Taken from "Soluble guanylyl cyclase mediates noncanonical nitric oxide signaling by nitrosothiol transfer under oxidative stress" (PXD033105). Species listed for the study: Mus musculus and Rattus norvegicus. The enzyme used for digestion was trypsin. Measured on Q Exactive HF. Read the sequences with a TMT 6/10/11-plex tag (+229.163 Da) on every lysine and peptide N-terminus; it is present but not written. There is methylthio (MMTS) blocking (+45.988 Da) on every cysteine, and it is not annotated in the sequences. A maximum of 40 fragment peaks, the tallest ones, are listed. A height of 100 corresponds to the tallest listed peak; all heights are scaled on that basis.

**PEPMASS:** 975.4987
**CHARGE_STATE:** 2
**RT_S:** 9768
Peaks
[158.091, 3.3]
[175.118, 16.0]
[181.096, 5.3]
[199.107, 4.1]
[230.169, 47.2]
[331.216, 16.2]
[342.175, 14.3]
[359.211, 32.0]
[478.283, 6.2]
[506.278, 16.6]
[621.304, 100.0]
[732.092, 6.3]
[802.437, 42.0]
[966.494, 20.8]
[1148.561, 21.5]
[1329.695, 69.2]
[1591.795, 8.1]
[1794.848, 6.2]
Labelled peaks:
* 175.118 = y_1
* 802.437 = y_8
* 1329.695 = y_13
* 359.211 = b_1
* 506.278 = b_2
* 621.304 = b_3
* 1148.561 = b_8
* 1591.795 = b_13
* 158.091 = y_1-NH3
* 342.175 = y_3-NH3
* 331.216 = a_1
* 478.283 = a_2
* 966.494 = precursor-H2O^2
* 181.096 = int PT-H2O
* 199.107 = int PT
* 230.169 = whole tag
What it could be:
1) EFDPTITDGSLSVPSR, probability 0.90
Theoretical neutral mass: 1948.9945 Da
Error: -6.0 ppm
Backbone bonds with an ion: 6 of 15
Residues whose order the peaks leave open: P4-D8, G9-V13, P14-S15